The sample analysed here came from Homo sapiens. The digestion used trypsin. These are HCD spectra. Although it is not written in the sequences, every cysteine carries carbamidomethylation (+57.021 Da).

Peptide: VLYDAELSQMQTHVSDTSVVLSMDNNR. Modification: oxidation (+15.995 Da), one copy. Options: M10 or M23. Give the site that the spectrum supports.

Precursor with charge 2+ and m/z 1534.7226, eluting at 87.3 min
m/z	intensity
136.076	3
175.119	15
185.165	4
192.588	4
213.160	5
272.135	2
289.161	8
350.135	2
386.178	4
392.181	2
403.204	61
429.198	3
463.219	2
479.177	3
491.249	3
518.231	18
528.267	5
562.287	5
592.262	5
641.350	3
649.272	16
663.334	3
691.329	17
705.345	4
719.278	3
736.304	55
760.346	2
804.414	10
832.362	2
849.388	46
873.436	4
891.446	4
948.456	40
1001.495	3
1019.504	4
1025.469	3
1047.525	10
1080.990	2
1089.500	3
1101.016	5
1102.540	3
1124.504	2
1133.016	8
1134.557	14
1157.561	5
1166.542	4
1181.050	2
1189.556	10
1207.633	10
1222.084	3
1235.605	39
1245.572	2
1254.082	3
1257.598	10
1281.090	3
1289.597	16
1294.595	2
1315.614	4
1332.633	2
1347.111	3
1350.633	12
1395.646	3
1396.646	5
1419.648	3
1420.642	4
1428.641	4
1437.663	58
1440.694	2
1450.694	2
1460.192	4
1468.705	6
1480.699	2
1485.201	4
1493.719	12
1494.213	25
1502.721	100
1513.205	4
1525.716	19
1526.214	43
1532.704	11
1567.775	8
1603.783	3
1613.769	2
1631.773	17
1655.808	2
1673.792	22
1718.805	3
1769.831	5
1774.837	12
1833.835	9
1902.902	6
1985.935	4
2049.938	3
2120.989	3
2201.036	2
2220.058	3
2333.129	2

VLYDAELSQM[Oxidation]QTHVSDTSVVLSMDNNR, with M10 as the site. The signal assigned to y6 at 736.304, y7 at 849.388 and y13 at 1437.663 is compatible with M10 and not with M23.

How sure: very high, 99%
Fragment matches: 1502.721 is p-CH4SO^2; 403.204 is y3; 1437.663 is y13; 736.304 is y6; 849.388 is y7; 1526.214 is p-NH3^2; 948.456 is y8; 1235.605 is y11; 1673.792 is y15; 1525.716 is p-H2O^2; 518.231 is y4; 691.329 is b6; 1631.773 is b14; 1289.597 is y23^2; 649.272 is y5; 175.119 is y1; 1134.557 is y10; 1774.837 is y16; 1350.633 is y12; 1532.704 is b13; 1257.598 is y23-CH4SO^2; 1189.556 is y21^2; 1047.525 is y9; 804.414 is b7; 1833.835 is b16; 1133.016 is y20^2; 1567.775 is b14-CH4SO; 289.161 is y2; 1468.705 is b13-CH4SO; 1902.902 is y17; 1396.646 is y25-CH4SO^2; 1769.831 is b16-CH4SO; 213.160 is b2; 1157.561 is y21-CH4SO^2; 562.287 is b5; 1101.016 is y20-CH4SO^2; 1420.642 is y13-NH3; 1428.641 is y25^2; 1019.504 is b9; 1985.935 is y18-CH4SO; 891.446 is b8; 873.436 is b8-H2O; 386.178 is y3-NH3; 1166.542 is b10; 185.165 is a2; 1347.111 is y24^2; 1254.082 is y22^2; 719.278 is y6-NH3; 491.249 is b4; 1395.646 is b12; 1419.648 is y13-H2O; 663.334 is a6; 479.177 is int YDAE; 2220.058 is b20; 2120.989 is b19; 1001.495 is b9-H2O; 136.076 is immonium Y; 2049.938 is y18; 1281.090 is y23-NH3^2; 1102.540 is b10-CH4SO; 1603.783 is a14; 1089.500 is y19^2; 429.198 is int DAEL; 1025.469 is y18^2; 1222.084 is y22-CH4SO^2; 1718.805 is b15; 832.362 is y7-NH3; 1124.504 is y20-NH3^2; 463.219 is int LYDA; 392.181 is int LYD; 1080.990 is y19-NH3^2; 350.135 is int YDA; 1332.633 is y12-H2O; 1294.595 is b11; 1245.572 is y22-NH3^2; 272.135 is y2-NH3; 2333.129 is b21; 1181.050 is y21-NH3^2; 2201.036 is y20-CH4SO; 1613.769 is b14-H2O